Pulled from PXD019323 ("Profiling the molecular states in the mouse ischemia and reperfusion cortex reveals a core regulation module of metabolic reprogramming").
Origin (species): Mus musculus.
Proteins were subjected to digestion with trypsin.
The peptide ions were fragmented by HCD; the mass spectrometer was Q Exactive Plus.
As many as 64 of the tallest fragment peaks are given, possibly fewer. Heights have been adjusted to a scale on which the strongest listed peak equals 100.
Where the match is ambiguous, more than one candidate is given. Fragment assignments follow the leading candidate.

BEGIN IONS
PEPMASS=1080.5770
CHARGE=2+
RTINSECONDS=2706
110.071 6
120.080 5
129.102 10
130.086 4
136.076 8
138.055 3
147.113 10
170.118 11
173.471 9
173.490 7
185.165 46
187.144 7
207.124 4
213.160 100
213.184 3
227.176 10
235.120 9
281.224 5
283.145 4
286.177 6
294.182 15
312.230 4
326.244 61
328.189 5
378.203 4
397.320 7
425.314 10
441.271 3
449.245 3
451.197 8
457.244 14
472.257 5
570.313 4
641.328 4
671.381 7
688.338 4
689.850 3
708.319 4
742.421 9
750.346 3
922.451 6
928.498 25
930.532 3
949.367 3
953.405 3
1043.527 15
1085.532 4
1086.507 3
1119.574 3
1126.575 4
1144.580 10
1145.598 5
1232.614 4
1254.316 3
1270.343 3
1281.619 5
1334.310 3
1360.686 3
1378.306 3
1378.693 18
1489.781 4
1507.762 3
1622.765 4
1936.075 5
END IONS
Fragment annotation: 147.113 [y1], 294.182 [y2], 457.244 [y3], 671.381 [y4], 742.421 [y5], 928.498 [y6], 1043.527 [y7], 1144.580 [y8], 1281.619 [y9], 641.328 [y9++], 1378.693 [y10], 689.850 [y10++], 1507.762 [y11], 1622.765 [y12], 213.160 [b2], 326.244 [b3], 425.314 [b4], 1489.781 [b13], 129.102 [y1-H2O], 130.086 [y1-NH3], 1126.575 [y8-H2O], 1360.686 [y10-H2O], 185.165 [a2], 397.320 [a4], 207.124 [internal PH-CO], 227.176 [internal LL], 235.120 [internal PH], 286.177 [internal AK[hydroxyisobutyryl]], 328.189 [internal VID], 378.203 [internal K[hydroxyisobutyryl]Y], 441.271 [internal LVID], 449.245 [internal AK[hydroxyisobutyryl]Y], 451.197 [internal PHTD], 472.257 [internal WAK[hydroxyisobutyryl]], 708.319 [internal PHTDWA], 110.071 [immonium H], 120.080 [immonium F], 136.076 [immonium Y]
Proposed sequence: VLLVIDEPHTDWAK[hydroxyisobutyryl]YFK
Confidence in the match: 90%
Modifications: hydroxyisobutyrylation on K14 | Chemical formula: C104H154N22O28 | Calculated mass: 2159.1303 Da | Error: +4.2 ppm | Explained intensity: 80% | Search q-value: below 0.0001 | Source protein: Synapsin-1 (Syn1, O88935) | Organism: Mus musculus | Measured neutral mass: 2159.139 Da